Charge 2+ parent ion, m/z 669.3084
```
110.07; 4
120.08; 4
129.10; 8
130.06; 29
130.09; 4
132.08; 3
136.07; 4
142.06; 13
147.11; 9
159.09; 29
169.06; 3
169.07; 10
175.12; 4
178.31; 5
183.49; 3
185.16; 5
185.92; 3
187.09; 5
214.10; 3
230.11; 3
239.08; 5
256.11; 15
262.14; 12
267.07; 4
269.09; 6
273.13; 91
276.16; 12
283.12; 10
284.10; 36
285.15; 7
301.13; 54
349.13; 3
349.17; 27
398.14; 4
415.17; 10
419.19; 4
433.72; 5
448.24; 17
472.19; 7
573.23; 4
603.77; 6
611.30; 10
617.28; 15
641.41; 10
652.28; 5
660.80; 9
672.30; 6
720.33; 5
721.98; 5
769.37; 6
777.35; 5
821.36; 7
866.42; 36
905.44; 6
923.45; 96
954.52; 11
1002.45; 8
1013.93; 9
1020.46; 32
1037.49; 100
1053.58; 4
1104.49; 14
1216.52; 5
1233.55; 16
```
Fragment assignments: y1 = 147.11; y2 = 262.14; y3 = 349.17; y4 = 448.24; y5 = 611.30; y7 = 769.37; y8 = 866.42; y8 2+ = 433.72; y9 = 923.45; y10 = 1037.49; b2 = 301.13; b3 = 415.17; b4 = 472.19; y1-H2O = 129.10; y1-NH3 = 130.09; y9-H2O = 905.44; y10-NH3 = 1020.46; y11-NH3 2+ = 603.77; b2-H2O = 283.12; b2-NH3 = 284.10; b3-NH3 = 398.14; b6-H2O = 652.28; a2 = 273.13; prec-NH3 2+ = 660.80; PTGY internal = 419.19; imm(Y) = 136.07; imm(W) = 159.09
Best match: NWNGPTGYVSDK (0.99)
Mods: none
Formula: C59H84N16O20
Explained intensity: 70%
Bond coverage: 9 of 11
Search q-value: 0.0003

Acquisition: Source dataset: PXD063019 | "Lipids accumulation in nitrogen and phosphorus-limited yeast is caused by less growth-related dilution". Species listed for the study: Yarrowia lipolytica and Rhodotorula toruloides. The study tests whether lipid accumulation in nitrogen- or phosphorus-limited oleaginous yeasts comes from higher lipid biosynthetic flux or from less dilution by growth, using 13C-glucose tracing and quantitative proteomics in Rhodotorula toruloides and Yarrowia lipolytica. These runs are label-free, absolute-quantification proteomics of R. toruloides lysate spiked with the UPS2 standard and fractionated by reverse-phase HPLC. Recorded for this sample: strain: IFO0880; material: cells; method: label-free data-dependent acquisition, Orbitrap Fusion Lumos. Digested with trypsin. Fragment ions were generated by HCD.